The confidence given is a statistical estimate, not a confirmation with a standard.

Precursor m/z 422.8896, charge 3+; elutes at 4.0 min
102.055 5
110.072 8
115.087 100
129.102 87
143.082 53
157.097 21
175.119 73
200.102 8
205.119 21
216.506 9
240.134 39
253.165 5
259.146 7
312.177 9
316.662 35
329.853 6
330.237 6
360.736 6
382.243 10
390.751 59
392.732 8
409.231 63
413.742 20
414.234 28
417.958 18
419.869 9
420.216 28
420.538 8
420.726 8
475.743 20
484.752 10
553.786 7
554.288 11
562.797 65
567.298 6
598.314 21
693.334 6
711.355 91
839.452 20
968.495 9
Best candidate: AAGVEKGSGTPHR - 0.99
Modifications: none
Chemical formula: C52H87N19O18
Explained intensity: 73%
Bonds covered: 10 of 12
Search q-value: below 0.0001
Protein: Large ribosomal subunit protein uL11 (rplK, Q0RRT6)
Location: 85-97
Organism: Frankia alni
Measured neutral mass: 1265.647 Da
Stretches of unproven order: G7-S8, G9-T10
Labelled peaks:
mz,ion
115.087,a(2)
711.355,y(7)
129.102,int(GV-CO)
175.119,y(1)
562.797,y(11)++
409.231,y(3)
143.082,b(2)
414.234,int(GVEK)
598.314,y(12)++
205.119,y(3)++
157.097,int(GV)
475.743,y(9)-H2O++
839.452,y(8)
554.288,y(11)-NH3++
484.752,y(9)++
968.495,y(9)
312.177,y(2)
110.072,imm. H
200.102,b(3)
553.786,y(11)-H2O++
567.298,y(5)
693.334,y(7)-H2O
102.055,imm. E

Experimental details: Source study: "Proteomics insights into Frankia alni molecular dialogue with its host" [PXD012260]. Sample source (organism): Frankia alni ACN14a. Conditions of this sample: strain: ACN14a. The digesting enzyme was trypsin. Instrument = Q Exactive.